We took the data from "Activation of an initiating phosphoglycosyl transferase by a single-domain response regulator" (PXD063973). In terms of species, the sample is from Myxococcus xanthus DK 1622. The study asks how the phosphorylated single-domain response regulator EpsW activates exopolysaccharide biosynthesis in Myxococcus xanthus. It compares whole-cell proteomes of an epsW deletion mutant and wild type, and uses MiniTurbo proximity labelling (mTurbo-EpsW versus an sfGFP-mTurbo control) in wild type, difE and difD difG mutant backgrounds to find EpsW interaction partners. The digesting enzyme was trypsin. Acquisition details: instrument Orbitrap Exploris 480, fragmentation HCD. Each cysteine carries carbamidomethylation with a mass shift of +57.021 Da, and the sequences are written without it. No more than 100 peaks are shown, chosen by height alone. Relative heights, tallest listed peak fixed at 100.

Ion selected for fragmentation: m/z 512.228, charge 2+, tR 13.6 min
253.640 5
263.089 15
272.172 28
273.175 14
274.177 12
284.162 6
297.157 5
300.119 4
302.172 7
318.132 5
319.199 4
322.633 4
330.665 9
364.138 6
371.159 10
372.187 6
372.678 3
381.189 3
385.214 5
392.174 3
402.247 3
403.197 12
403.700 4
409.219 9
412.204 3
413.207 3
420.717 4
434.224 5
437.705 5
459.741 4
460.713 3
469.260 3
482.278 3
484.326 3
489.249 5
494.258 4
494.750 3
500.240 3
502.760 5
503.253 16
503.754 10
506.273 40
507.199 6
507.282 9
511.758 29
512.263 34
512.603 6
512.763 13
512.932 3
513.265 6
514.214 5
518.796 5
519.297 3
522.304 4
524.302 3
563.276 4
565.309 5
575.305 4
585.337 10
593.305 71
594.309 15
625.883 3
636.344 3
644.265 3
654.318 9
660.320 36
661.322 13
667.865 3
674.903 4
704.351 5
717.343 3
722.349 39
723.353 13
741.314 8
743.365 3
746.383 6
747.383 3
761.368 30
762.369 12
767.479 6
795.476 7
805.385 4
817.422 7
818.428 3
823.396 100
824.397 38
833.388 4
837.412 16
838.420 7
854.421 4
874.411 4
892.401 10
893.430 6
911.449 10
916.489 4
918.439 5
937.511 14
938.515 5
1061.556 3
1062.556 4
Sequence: MMTPEDATK
Match probability: 99%
Alternatives: none
Formula: C41H70N10O16S2
Monoisotopic mass: 1022.4413 Da
Share of listed intensity explained: 18%
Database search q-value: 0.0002
Taxon: Myxococcus xanthus
Marked peaks: 319.199 -> y3 | 434.224 -> y4 | 563.276 -> y5 | 660.320 -> y6 | 330.665 -> y6++ | 761.368 -> y7 | 381.189 -> y7++ | 892.401 -> y8 | 263.089 -> b2 | 364.138 -> b3 | 302.172 -> y3-NH3 | 743.365 -> y7-H2O | 372.187 -> y7-H2O++ | 372.678 -> y7-NH3++ | 874.411 -> y8-H2O | 437.705 -> y8-H2O++ | 661.322 -> y6 isotope | 762.369 -> y7 isotope